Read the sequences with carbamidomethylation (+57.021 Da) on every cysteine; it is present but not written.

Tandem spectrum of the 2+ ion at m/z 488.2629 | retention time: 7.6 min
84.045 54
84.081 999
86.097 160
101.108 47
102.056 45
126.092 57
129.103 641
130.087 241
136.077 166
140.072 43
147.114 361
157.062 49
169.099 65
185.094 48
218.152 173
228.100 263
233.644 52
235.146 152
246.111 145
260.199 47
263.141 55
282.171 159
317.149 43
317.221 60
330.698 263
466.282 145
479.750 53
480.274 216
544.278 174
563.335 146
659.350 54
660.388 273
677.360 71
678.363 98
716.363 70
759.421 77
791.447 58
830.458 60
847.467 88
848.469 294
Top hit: KNGTEEGLK
Certainty: 55%
Measured neutral mass: 974.511 Da
Assignments:
| m/z | ion |
|---|---|
| 84.045 | imm E-H2O |
| 84.081 | imm K-NH3 |
| 86.097 | imm L/I |
| 101.108 | a1 |
| 102.056 | imm E |
| 129.103 | y1-H2O |
| 130.087 | y1-NH3 |
| 147.114 | y1 |
| 260.199 | y2 |
| 317.221 | y3 |
| 479.750 | parent-NH3^2 |

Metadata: Material from Saccharomyces cerevisiae was analysed. Sample details: method: nano C18 LC, Orbitrap Fusion DDA, label-free. For digestion, trypsin was used. Ion dissociation was performed by HCD.